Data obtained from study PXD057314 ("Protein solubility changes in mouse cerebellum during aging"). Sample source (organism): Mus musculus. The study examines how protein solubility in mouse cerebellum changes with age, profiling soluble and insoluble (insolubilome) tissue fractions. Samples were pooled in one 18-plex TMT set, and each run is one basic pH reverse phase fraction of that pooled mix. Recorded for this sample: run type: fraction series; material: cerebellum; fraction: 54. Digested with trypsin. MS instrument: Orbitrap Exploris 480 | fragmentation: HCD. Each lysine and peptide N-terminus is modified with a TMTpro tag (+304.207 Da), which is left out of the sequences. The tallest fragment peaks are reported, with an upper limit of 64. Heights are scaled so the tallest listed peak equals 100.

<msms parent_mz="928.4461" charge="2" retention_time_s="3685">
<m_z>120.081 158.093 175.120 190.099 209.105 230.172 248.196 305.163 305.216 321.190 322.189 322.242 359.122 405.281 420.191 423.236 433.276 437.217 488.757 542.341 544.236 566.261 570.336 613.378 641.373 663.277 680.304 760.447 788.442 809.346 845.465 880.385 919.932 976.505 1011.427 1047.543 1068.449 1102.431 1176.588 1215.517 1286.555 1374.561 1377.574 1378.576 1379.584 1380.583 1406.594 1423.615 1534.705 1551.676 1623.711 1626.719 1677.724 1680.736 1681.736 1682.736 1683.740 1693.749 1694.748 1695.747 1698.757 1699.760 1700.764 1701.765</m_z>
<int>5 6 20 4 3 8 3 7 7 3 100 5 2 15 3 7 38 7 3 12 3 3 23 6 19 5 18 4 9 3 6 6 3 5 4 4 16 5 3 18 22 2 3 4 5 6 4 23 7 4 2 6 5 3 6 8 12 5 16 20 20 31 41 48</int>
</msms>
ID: QHAFGMAENEDFR - 99%
Formula: C74[13C]7H119N21[15N]2O25S | Mass error: +7.1 ppm | Matched intensity: 61% | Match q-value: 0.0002 | Protein match: Synapsin-2 (Syn2, Q64332) | Protein positions: 188-200 | Species: Mus musculus | Order not shown by the fragments: none
Fragment annotation: 175.120 -> y(1), 322.189 -> y(2), 437.217 -> y(3), 566.261 -> y(4), 680.304 -> y(5), 809.346 -> y(6), 880.385 -> y(7), 1011.427 -> y(8), 1068.449 -> y(9), 1215.517 -> y(10), 1286.555 -> y(11), 1423.615 -> y(12), 433.276 -> b(1), 570.336 -> b(2), 641.373 -> b(3), 788.442 -> b(4), 845.465 -> b(5), 976.505 -> b(6), 488.757 -> b(6)(2+), 1047.543 -> b(7), 1176.588 -> b(8), 1534.705 -> b(11), 158.093 -> y(1)-NH3, 305.163 -> y(2)-NH3, 420.191 -> y(3)-NH3, 663.277 -> y(5)-NH3, 1406.594 -> y(12)-NH3, 405.281 -> a(1), 542.341 -> a(2), 613.378 -> a(3), 760.447 -> a(4), 919.932 -> prec-NH3(2+), 209.105 -> int. HA, 359.122 -> int. NED, 120.081 -> imm. F, 305.216 -> intact tag